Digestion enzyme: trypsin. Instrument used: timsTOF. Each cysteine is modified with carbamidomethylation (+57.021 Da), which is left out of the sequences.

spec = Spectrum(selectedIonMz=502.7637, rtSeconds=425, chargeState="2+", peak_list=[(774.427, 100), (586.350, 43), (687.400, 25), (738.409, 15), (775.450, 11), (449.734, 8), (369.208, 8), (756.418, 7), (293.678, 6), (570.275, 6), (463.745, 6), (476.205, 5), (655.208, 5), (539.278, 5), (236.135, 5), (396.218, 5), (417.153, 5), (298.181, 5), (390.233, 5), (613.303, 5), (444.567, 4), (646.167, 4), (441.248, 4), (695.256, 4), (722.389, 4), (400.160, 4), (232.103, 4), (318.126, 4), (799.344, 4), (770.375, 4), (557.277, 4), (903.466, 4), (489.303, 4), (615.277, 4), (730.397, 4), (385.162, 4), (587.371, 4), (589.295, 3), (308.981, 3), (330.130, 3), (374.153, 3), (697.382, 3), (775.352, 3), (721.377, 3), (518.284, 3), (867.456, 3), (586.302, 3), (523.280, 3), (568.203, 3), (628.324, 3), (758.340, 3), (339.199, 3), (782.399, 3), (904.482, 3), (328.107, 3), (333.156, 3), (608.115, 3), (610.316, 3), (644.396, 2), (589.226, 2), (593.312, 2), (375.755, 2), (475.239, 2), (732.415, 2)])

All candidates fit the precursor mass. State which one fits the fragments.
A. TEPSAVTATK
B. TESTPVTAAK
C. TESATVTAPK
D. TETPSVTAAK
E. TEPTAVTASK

(B)
The counts of b and y ions that match are 3 for A, 8 for B, 4 for C, 4 for D and 3 for E.

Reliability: 0.99
Peak identities:
293.68	y6++
318.13	b3+
369.21	int(PVTA)
390.23	y4+
489.30	y5+
586.35	y6+
687.40	y7+
756.42	y8-H2O+
774.43	y8+
903.47	y9+